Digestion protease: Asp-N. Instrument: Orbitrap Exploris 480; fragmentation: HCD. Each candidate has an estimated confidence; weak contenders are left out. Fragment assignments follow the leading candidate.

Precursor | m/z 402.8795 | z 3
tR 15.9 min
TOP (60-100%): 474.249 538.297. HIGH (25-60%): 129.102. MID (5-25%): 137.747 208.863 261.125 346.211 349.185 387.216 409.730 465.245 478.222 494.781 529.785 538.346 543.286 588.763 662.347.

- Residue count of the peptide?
  Number of residues: 10.

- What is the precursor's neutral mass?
  Computed: 1205.617 Da. Method: (m/z − 1.00728) × 3.

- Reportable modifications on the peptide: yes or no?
  No reportable modification.

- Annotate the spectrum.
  {"y3": 349.185, "y7^2": 409.730, "y8-18^2": 465.245, "y8^2": 474.249, "y4": 478.222, "y9-17^2": 529.785, "y9^2": 538.297, "y6": 662.347}

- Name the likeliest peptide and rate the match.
  MKERALERSS
Estimated confidence: 0.99

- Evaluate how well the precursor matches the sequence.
  The error is -1.6 ppm relative to the theoretical m/z of 402.8802.

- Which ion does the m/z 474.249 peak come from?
  m/z 474.249 is y8^2: the last 8 residues (ERALERSS), charge 2+.

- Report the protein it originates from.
  Calcium homeostasis endoplasmic reticulum protein-like isoform X1 (LOC113502526, A0A7E5WGV3), residues 814 to 823; it is shared, with other genes numbering 1.